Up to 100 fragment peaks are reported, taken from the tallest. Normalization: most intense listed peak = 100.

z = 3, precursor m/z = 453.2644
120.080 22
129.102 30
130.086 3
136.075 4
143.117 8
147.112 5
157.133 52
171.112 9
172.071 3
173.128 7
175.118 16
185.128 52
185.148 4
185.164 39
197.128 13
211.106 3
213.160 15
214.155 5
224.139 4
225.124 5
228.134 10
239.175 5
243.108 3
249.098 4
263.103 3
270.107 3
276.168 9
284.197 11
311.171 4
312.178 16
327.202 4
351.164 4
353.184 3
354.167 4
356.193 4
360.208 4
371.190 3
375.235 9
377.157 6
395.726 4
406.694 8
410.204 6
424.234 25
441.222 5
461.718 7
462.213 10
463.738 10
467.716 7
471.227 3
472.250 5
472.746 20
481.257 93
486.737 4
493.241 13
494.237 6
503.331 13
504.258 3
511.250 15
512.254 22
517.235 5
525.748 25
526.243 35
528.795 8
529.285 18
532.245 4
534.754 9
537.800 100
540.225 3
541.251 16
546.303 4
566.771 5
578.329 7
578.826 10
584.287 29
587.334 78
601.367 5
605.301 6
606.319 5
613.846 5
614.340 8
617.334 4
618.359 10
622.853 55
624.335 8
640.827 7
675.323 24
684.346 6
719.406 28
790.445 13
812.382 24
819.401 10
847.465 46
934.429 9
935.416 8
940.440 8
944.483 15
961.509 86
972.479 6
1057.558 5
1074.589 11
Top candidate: LAVINGATDKVTR
How sure: high
PTMs: none
Monoisotopic mass: 1356.7725 Da
Intensity explained: 63%
Bonds covered: 12 of 12
Measured neutral mass: 1356.771 Da
Peaks accounted for:
int AV-CO	143.117
a2	157.133
int AV	171.112
int NG	172.071
y1	175.118
b2	185.128
int VI-CO	185.164
int VI	213.160
int IN	228.134
int NGA	243.108
y2	276.168
b3	284.197
int VIN	327.202
int INGA	356.193
y6++	360.208
y3	375.235
y7++	395.726
y8++	424.234
y9-H2O++	472.250
y9-NH3++	472.746
y9++	481.257
y4	503.331
y10-H2O++	528.795
y10-NH3++	529.285
y10++	537.800
y11-H2O++	578.329
y11-NH3++	578.826
y11++	587.334
y12-H2O++	613.846
y12-NH3++	614.340
y5	618.359
y12++	622.853
y6	719.406
y7	790.445
y8	847.465
y9-NH3	944.483
y9	961.509
y10-NH3	1057.558
y10	1074.589
Probable second peptide in the scan: QLEASLVQQHYAEHR (4+, m/z 452.98): y2 312.178, b3 371.190, y3 441.222, y5 675.323, y6 812.382, y7 940.440

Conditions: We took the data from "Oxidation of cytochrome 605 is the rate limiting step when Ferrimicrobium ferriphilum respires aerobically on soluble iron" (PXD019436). The sample derives from Ferrimicrobium acidiphilum DSM 19497. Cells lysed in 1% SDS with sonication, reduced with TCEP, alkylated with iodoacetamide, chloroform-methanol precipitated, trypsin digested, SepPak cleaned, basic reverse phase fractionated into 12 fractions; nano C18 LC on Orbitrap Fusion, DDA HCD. Sample conditions: strain: DSM 19497; material: cells. enzyme=trypsin. Peptides were fragmented with HCD and the spectra were recorded on Orbitrap Fusion.